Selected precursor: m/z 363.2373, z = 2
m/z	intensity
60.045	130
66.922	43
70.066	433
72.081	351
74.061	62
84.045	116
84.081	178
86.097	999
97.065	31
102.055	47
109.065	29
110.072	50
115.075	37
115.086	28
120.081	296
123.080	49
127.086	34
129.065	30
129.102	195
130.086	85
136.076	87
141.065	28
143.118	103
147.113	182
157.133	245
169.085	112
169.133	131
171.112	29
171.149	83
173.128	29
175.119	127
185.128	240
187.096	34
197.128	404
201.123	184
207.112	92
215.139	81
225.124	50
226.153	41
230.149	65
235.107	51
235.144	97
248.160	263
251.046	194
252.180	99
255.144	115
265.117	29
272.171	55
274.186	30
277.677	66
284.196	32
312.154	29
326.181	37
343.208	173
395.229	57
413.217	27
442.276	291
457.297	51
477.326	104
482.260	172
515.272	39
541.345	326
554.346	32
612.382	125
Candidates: {"ALVLGPR": "80%"}
Precursor neutral mass: 724.460 Da
Peak annotations: 70.066 (Imm-P) | 72.081 (Imm-V) | 86.097 (Imm-L/I) | 157.133 (a2) | 175.119 (y1) | 185.128 (b2) | 255.144 (y2-NH3) | 272.171 (y2) | 284.196 (b3) | 442.276 (y4) | 541.345 (y5)

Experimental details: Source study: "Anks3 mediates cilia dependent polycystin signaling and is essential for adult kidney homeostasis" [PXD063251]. Source organism: Mus musculus. Recorded for this sample: strain: Pkd1 flox/flox; Pax8rtTA; TetOCre; material: primary kidney cell culture; extract: anti-Anks3 immunoprecipitate, 75 kDa gel band. The digestion used trypsin. Instrument = Q Exactive Plus.